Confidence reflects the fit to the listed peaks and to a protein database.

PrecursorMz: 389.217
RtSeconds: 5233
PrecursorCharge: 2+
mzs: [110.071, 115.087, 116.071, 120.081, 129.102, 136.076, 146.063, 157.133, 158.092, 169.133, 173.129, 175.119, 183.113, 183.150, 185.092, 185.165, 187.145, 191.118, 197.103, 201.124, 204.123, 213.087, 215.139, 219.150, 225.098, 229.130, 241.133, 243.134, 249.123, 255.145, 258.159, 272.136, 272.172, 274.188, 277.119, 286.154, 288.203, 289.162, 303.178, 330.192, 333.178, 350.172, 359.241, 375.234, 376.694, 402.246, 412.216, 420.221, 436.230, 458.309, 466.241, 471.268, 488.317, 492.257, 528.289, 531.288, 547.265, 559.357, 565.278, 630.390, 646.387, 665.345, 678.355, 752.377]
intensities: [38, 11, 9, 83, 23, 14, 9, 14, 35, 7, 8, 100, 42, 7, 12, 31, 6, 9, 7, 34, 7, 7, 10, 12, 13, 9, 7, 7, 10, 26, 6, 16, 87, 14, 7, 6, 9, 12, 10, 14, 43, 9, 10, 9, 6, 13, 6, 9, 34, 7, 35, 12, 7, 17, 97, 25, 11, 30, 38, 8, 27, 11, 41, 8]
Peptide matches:
1) VLEFGGR (confidence 0.95)
Calculated monoisotopic mass: 776.4181 Da
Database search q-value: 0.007
Source protein: Decaprenylphosphoryl-beta-D-ribose oxidase (dprE1, P9WJF1)
Protein positions: 407-413
Taxon: Mycobacterium tuberculosis
Observed mass: 776.419 Da
Fragment matches:
120.081  imm F
158.092  y1-NH3
175.119  y1
185.165  a2
272.136  y3-NH3
289.162  y3
436.230  y4
547.265  y5-H2O
565.278  y5
678.355  y6
Likely co-fragmented peptide: EVLASHGAQPR/3 at m/z 388.88, with y2 272.172, y4 471.268, y5 528.289, y6 665.345, y7 752.377

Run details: The sample under study is from Mycobacterium tuberculosis H37Rv. Peptides were produced with trypsin as the protease. Instrument | Orbitrap Eclipse.